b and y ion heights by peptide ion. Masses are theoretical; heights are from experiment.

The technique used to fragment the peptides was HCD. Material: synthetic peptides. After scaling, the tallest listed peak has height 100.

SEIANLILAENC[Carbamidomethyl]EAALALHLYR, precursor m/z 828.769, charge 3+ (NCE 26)
pico 872.45 intens. 100 "y15++"
pico 928.99 intens. 72 "y16++"
pico 815.90 intens. 49 "y14++"
pico 956.57 intens. 43 "y8"
pico 1078.07 intens. 33 "y19++"
pico 1042.55 intens. 31 "y18++"
pico 478.79 intens. 28 "y8++"
pico 985.53 intens. 23 "y17++"
pico 628.33 intens. 18 "b6"
pico 330.17 intens. 17 "b3"
pico 780.39 intens. 17 "y13++"
pico 217.08 intens. 16 "b2"
pico 772.45 intens. 14 "y6"
pico 1134.61 intens. 14 "y20++"
pico 715.86 intens. 8 "y12++"
pico 885.53 intens. 6 "y7"
pico 401.20 intens. 6 "b4"
pico 1027.60 intens. 5 "y9"
pico 175.12 intens. 5 "y1"
pico 588.33 intens. 5 "y4"

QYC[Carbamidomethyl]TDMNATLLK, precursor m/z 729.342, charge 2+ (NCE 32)
pico 1006.52 intens. 100 "y9"
pico 1166.55 intens. 90 "y10"
pico 905.48 intens. 76 "y8"
pico 147.11 intens. 72 "y1"
pico 260.20 intens. 71 "y2"
pico 790.45 intens. 57 "y7"
pico 659.41 intens. 47 "y6"
pico 474.33 intens. 40 "y4"
pico 373.28 intens. 38 "y3"
pico 292.13 intens. 37 "b2"
pico 545.37 intens. 30 "y5"
pico 452.16 intens. 17 "b3"
pico 583.78 intens. 6 "y10++"

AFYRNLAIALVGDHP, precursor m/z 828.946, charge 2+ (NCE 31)
pico 1404.76 intens. 100 "b13"
pico 771.41 intens. 47 "b14++"
pico 1133.65 intens. 35 "b10"
pico 1020.56 intens. 30 "b9"
pico 1232.71 intens. 26 "b11"
pico 253.13 intens. 20 "y2"
pico 949.53 intens. 18 "b8"
pico 425.18 intens. 13 "y4"
pico 510.78 intens. 11 "b9++"
pico 524.25 intens. 11 "y5"
pico 1289.74 intens. 11 "b12"
pico 836.44 intens. 10 "b7"
pico 116.07 intens. 9 "y1"
pico 708.37 intens. 5 "y7"
pico 475.27 intens. 5 "b8++"

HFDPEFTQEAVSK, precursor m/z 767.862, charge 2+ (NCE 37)
pico 285.13 intens. 100 "b2"
pico 234.14 intens. 71 "y2"
pico 400.16 intens. 65 "b3"
pico 626.26 intens. 36 "b5"
pico 773.33 intens. 35 "b6"
pico 147.11 intens. 24 "y1"
pico 1135.56 intens. 23 "y10"
pico 404.25 intens. 22 "y4"
pico 333.21 intens. 17 "y3"
pico 874.37 intens. 14 "b7"
pico 1002.43 intens. 13 "b8"
pico 1202.51 intens. 13 "b10"
pico 1131.47 intens. 13 "b9"
pico 533.29 intens. 11 "y5"
pico 762.40 intens. 11 "y7"
pico 437.69 intens. 10 "b7++"
pico 909.47 intens. 9 "y8"
pico 661.35 intens. 8 "y6"
pico 566.24 intens. 7 "b9++"
pico 1250.59 intens. 6 "y11"
pico 387.17 intens. 5 "b6++"
pico 497.21 intens. 4 "b4"
pico 1301.58 intens. 3 "b11"
pico 501.72 intens. 3 "b8++"
pico 1038.51 intens. 2 "y9"
pico 1397.66 intens. 2 "y12"

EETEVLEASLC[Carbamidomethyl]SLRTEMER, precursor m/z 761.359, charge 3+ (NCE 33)
pico 847.91 intens. 100 "y14++"
pico 791.37 intens. 62 "y13++"
pico 897.45 intens. 45 "y15++"
pico 726.85 intens. 44 "y12++"
pico 1012.49 intens. 30 "y17++"
pico 175.12 intens. 20 "y1"
pico 961.97 intens. 18 "y16++"
pico 691.33 intens. 17 "y11++"
pico 259.09 intens. 10 "b2"
pico 489.18 intens. 4 "b4"
pico 360.14 intens. 3 "b3"
pico 591.27 intens. 3 "y9++"
pico 435.20 intens. 3 "y3"

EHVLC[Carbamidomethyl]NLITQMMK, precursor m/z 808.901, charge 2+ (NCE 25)
pico 1251.63 intens. 100 "y10"
pico 366.18 intens. 99 "b3"
pico 267.11 intens. 98 "b2"
pico 1138.54 intens. 87 "y9"
pico 1350.69 intens. 67 "y11"
pico 147.11 intens. 63 "y1"
pico 744.38 intens. 58 "y12++"
pico 638.30 intens. 27 "y5"
pico 978.51 intens. 26 "y8"
pico 479.26 intens. 22 "b4"
pico 278.15 intens. 20 "y2"

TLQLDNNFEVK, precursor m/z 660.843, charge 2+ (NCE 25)
pico 978.49 intens. 100 "y8"
pico 553.78 intens. 81 "y9++"
pico 215.14 intens. 76 "b2"
pico 865.41 intens. 73 "y7"
pico 1106.55 intens. 71 "y9"
pico 343.20 intens. 63 "b3"
pico 147.11 intens. 28 "y1"
pico 246.18 intens. 25 "y2"
pico 750.38 intens. 23 "y6"
pico 375.22 intens. 14 "y3"
pico 522.29 intens. 13 "y4"
pico 456.28 intens. 12 "b4"
pico 636.34 intens. 11 "y5"
pico 610.32 intens. 10 "y10++"
pico 571.31 intens. 5 "b5"
pico 433.21 intens. 4 "y7++"
pico 1174.57 intens. 2 "b10"
pico 1075.51 intens. 2 "b9"
pico 946.46 intens. 2 "b8"
pico 799.39 intens. 1 "b7"
pico 685.35 intens. 1 "b6"
pico 489.75 intens. 1 "y8++"
pico 1219.63 intens. 1 "y10"
pico 375.69 intens. 1 "y6++"

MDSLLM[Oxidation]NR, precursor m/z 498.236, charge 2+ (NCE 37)
pico 549.28 intens. 100 "y4"
pico 247.07 intens. 99 "b2"
pico 749.40 intens. 67 "y6"
pico 436.20 intens. 54 "y3"
pico 334.11 intens. 51 "b3"
pico 864.42 intens. 48 "y7"
pico 175.12 intens. 32 "y1"
pico 289.16 intens. 31 "y2"
pico 662.37 intens. 24 "y5"
pico 275.14 intens. 4 "y4++"
pico 331.69 intens. 2 "y5++"

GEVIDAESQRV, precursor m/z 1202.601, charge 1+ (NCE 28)
pico 689.36 intens. 100 "y6"
pico 489.28 intens. 18 "y4"
pico 1016.54 intens. 15 "y9"
pico 1085.52 intens. 10 "b10"
pico 286.14 intens. 5 "b3"
pico 714.33 intens. 5 "b7"
pico 804.38 intens. 5 "y7"

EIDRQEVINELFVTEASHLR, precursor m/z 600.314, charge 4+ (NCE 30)
pico 813.42 intens. 100 "y7"
pico 530.28 intens. 65 "y9++"
pico 870.43 intens. 55 "b7"
pico 708.37 intens. 54 "y12++"
pico 912.49 intens. 50 "y8"
pico 771.36 intens. 43 "b6"
pico 586.82 intens. 43 "y10++"
pico 583.33 intens. 39 "y5"
pico 407.21 intens. 34 "y7++"
pico 1059.56 intens. 34 "y9"
pico 712.37 intens. 32 "y6"
pico 456.75 intens. 32 "y8++"
pico 512.29 intens. 28 "y4"
pico 764.91 intens. 22 "y13++"
pico 651.35 intens. 17 "y11++"
pico 425.26 intens. 14 "y3"
pico 983.52 intens. 14 "b8"
pico 719.37 intens. 13 "y18+++"
pico 613.80 intens. 12 "b10++"
pico 243.13 intens. 11 "b2"
pico 175.12 intens. 11 "y1"
pico 435.72 intens. 10 "b7++"
pico 386.19 intens. 10 "b6++"
pico 288.20 intens. 9 "y2"
pico 1172.64 intens. 8 "y10"
pico 549.28 intens. 7 "b9++"
pico 1097.56 intens. 5 "b9"
pico 356.69 intens. 5 "y6++"
pico 1226.60 intens. 4 "b10"
pico 510.28 intens. 3 "y13+++"
pico 472.58 intens. 3 "y12+++"
pico 292.17 intens. 3 "y5++"
pico 670.35 intens. 2 "b11++"
pico 353.86 intens. 1 "y9+++"
pico 391.55 intens. 1 "y10+++"

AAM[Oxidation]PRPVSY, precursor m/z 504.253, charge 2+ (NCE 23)
pico 718.39 intens. 100 "y6"
pico 433.22 intens. 43 "y7++"
pico 739.39 intens. 23 "b7"
pico 269.11 intens. 21 "y2"
pico 182.08 intens. 18 "y1"
pico 826.42 intens. 16 "b8"
pico 865.42 intens. 16 "y7"
pico 290.12 intens. 15 "b3"
pico 413.72 intens. 8 "b8++"
pico 143.08 intens. 7 "b2"
pico 468.73 intens. 5 "y8++"
pico 465.23 intens. 4 "y4"
pico 543.27 intens. 4 "b5"
pico 370.20 intens. 2 "b7++"
pico 621.34 intens. 1 "y5"
pico 936.46 intens. 1 "y8"
pico 320.67 intens. 1 "b6++"
pico 359.70 intens. 1 "y6++"